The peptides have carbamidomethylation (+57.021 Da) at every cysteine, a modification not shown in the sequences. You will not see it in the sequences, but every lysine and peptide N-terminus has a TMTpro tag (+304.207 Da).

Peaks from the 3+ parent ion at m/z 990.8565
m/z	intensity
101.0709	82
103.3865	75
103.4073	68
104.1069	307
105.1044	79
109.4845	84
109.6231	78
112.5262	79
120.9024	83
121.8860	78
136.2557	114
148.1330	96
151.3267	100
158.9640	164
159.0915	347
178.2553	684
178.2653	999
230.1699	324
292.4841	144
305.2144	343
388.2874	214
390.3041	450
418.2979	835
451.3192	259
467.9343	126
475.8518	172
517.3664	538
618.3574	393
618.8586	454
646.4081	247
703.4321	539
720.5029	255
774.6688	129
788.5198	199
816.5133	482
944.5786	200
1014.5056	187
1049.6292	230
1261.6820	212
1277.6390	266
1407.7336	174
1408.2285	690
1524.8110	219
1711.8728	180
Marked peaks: 418.2979 (b1), 703.4321 (b4), 517.3664 (b2), 816.5133 (b5), 618.8586 (y7(2+) isotope), 390.3041 (a1), 618.3574 (y7(2+)), 159.0915 (imm. W), 305.2144 (tag ion), 451.3192 (y1), 720.5029 (y3), 646.4081 (b3), 1049.6292 (y6), 1524.8110 (y10), 944.5786 (b6), 788.5198 (a5), 101.0709 (imm. Q)
Possible peptides:
1. LVEGLQGQMWSSDWAEELRK (prob. 99%)
Modifications: only the fixed ones; Calculated mass: 2969.5566 Da; Cleavages seen: 11 of 19; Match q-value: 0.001; Organism: Mus musculus

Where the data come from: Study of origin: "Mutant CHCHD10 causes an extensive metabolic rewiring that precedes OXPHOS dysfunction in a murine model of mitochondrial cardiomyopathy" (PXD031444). Sample: Mus musculus. Sample details: material: heart. Protease used: trypsin. These are HCD spectra acquired on Orbitrap Fusion Lumos.